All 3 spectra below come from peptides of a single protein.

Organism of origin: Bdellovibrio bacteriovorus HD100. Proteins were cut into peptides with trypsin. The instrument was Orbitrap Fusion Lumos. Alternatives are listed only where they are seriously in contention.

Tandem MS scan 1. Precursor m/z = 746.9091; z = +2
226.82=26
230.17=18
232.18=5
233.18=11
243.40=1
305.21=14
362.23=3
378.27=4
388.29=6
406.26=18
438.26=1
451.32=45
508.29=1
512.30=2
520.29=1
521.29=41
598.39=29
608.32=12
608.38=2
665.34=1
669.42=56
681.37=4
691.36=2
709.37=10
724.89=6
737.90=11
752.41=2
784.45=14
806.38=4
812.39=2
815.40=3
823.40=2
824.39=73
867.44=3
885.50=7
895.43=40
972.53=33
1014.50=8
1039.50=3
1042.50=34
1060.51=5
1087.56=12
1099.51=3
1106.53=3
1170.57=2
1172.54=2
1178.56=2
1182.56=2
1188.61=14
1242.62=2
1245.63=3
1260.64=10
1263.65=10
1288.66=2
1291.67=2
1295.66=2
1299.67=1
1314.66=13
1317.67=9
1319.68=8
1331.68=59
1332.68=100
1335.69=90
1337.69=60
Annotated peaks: b(5) 824.39; y(3) 669.42; y(1) 451.32; b(2) 521.29; b(6) 895.43; b(7) 1042.50; y(6) 972.53; y(2) 598.39; b(1) 406.26; whole tag 305.21; y(4) 784.45; y(7) 1087.56; b(3) 608.32; parent-H2O(2+) 737.90; b(4) 709.37; a(7) 1014.50; y(5) 885.50; b(5)-H2O 806.38; a(4) 681.37; a(1) 378.27; a(6) 867.44; b(4)-H2O 691.36
Leading candidate: [+304.2071]-TDSTDAFK[+304.2071]
Estimated confidence: 99%

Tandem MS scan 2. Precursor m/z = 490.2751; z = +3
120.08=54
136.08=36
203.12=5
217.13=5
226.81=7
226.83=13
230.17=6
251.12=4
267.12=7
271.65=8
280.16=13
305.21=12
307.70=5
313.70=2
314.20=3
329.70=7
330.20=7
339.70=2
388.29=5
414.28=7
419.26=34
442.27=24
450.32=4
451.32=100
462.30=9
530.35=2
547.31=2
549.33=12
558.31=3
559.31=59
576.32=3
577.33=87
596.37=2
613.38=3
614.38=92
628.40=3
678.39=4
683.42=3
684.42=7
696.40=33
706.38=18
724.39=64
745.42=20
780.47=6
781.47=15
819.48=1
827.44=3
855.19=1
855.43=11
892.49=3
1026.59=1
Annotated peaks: y(1) 451.32; y(2) 614.38; b(3) 577.33; b(4) 724.39; b(3)-H2O 559.31; imm(F) 120.08; imm(Y) 136.08; b(1) 419.26; a(4) 696.40; y(3) 745.42; b(4)-H2O 706.38; whole tag 305.21; a(3) 549.33; b(5) 855.43; a(2) 462.30; y(2)(2+) 307.70; a(5) 827.44; y(4) 892.49; y(2)-H2O 596.37
Leading candidate: [+304.2071]-NASFMYK[+304.2071]
Estimated confidence: 99%

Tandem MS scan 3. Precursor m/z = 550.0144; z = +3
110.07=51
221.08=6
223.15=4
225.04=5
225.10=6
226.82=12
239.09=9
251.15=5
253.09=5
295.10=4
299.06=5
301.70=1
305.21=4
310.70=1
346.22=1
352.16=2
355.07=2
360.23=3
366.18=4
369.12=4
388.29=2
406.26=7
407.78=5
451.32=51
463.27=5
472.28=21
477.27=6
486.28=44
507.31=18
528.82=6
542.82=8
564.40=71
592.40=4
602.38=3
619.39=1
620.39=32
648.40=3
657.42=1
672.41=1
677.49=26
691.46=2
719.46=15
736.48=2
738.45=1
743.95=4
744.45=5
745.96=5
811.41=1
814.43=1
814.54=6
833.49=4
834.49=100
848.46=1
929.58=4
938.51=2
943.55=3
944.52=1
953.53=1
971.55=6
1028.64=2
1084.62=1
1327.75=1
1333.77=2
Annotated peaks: b(5) 834.49; y(2) 564.40; y(1) 451.32; imm(H) 110.07; b(6)(2+) 486.28; b(3) 620.39; y(3) 677.49; b(2) 507.31; b(4) 719.46; b(7)(2+) 542.82; b(1) 406.26; b(6) 971.55; internal-DH-CO 225.10; y(4) 814.54; b(6)-H2O(2+) 477.27; y(4)(2+) 407.78; internal-DH 253.09; internal-HL 251.15; internal-DHL 366.18; internal-HL-CO 223.15; a(3) 592.40; whole tag 305.21; b(3)-H2O 602.38; a(6) 943.55; a(4) 691.46; internal-VDH 352.16; y(6) 1028.64; b(7) 1084.62; b(6)-H2O 953.53
Leading candidate: [+304.2071]-TTLVDHLIK[+304.2071]
Estimated confidence: 99%

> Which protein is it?
Large ribosomal subunit assembly factor BipA (typA, Q6MRF0).

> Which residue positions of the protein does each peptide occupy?
TTLVDHLIK (22-30), NASFMYK (63-69), TDSTDAFK (352-359).

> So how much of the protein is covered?
In residues: 24 of 604, or 4%.